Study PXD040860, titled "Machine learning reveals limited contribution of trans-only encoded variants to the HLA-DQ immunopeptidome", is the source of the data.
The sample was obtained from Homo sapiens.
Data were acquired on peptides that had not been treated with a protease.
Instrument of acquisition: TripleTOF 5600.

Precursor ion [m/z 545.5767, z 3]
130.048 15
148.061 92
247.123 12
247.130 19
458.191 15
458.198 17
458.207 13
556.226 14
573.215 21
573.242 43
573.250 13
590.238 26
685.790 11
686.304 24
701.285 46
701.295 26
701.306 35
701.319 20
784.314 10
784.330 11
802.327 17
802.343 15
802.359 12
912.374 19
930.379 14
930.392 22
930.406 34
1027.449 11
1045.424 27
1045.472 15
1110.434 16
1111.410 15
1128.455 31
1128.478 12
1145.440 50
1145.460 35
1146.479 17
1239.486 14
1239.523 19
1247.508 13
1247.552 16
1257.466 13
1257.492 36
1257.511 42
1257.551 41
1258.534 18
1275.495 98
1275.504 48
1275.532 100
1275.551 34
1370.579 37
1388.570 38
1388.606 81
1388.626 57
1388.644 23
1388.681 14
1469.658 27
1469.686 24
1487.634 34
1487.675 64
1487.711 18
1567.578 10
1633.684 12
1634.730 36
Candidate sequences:
#1 RDGEDQTQDTELVE (very strong)
Modified residues: none
Calculated monoisotopic mass: 1633.7067 Da
Intensity explained: 41%
Cleavages seen: 10 of 13
Order taken from the database: R1-E4
Fragment matches: 148.06 [y1+], 247.13 [y2+], 458.20 [b4+], 573.22 [b5+], 701.29 [b6+], 802.33 [b7+], 930.39 [b8+], 1045.42 [b9+], 1146.48 [b10+], 1275.50 [b11+], 1388.61 [b12+], 1487.68 [b13+], 130.05 [y1-H2O+], 1045.47 [y9-NH3+], 784.33 [b7-H2O+], 912.37 [b8-H2O+], 1128.46 [b10-H2O+], 1257.49 [b11-H2O+], 1370.58 [b12-H2O+], 685.79 [b12-H2O++], 686.30 [b12-NH3++], 1469.66 [b13-H2O+], 1247.51 [a11+], 1634.73 [p+]